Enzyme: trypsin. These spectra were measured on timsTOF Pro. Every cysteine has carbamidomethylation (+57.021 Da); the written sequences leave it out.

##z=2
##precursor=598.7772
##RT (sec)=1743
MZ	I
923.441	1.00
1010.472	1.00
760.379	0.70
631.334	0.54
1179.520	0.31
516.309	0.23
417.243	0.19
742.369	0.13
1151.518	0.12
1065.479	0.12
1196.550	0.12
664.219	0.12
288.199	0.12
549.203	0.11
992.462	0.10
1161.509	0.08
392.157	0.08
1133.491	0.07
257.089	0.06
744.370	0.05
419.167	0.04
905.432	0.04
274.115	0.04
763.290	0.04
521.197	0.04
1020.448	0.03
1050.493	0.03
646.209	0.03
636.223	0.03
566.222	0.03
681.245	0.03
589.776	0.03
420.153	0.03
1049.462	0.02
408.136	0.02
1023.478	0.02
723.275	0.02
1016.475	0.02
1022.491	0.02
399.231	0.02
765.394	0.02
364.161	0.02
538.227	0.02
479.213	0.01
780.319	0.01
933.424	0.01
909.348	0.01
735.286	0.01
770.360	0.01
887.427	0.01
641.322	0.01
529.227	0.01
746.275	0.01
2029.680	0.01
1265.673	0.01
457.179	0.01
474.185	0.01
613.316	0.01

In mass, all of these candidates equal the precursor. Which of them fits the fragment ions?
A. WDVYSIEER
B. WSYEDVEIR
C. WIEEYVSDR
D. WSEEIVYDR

Best fit: B

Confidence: 99%
Ion assignments: 288.199 is y2, 417.243 is y3, 516.309 is y4, 631.334 is y5, 760.379 is y6, 923.441 is y7, 1010.472 is y8, 274.115 is b2, 566.222 is b4, 681.245 is b5, 780.319 is b6, 909.348 is b7, 399.231 is y3-18, 613.316 is y5-18, 742.369 is y6-18, 905.432 is y7-18, 992.462 is y8-18, 419.167 is b3-18, 538.227 is a4, 589.776 is precursor-18^2+, 1196.550 is precursor, 408.136 is internal YED